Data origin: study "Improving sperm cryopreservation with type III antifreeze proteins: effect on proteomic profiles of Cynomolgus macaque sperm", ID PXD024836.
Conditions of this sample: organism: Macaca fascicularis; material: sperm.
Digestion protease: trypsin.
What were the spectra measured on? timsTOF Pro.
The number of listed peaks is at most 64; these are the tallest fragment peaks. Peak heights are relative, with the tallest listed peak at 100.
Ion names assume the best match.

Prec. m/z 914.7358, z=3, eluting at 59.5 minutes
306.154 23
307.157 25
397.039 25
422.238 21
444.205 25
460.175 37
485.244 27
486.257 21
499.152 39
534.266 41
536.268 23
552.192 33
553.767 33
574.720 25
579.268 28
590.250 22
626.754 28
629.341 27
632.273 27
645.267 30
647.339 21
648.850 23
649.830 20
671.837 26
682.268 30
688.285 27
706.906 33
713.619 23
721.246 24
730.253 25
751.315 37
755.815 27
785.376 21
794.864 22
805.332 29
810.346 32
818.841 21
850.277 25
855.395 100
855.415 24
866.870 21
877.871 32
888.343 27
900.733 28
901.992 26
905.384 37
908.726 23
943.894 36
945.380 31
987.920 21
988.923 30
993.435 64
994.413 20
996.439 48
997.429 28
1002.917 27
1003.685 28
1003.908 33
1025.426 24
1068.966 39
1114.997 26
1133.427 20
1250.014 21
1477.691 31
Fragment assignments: 306.154 -> y2 +MR, 534.266 -> y4 +DL, 647.339 -> y5 +L, 993.435 -> y8 +DC(cam)A, 553.767 -> y9++ +L, 1477.691 -> y12 +DQQ, 996.439 -> y17++, 444.205 -> b5, 751.315 -> b8 +YGS, 629.341 -> y5-H2O, 987.920 -> y17-NH3++, 908.726 -> parent-H2O+++
Best candidate: VGTADYGSPSDQSDQQLDC(cam)ALDLMR 0.90
Theoretical neutral mass: 2741.1909 Da
Bond coverage: 8 of 24
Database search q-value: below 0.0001
Order not shown by the fragments: V1-D5, Y6-S8, P9-S13, D14-Q16, D18-A20, D22-L23, M24-R25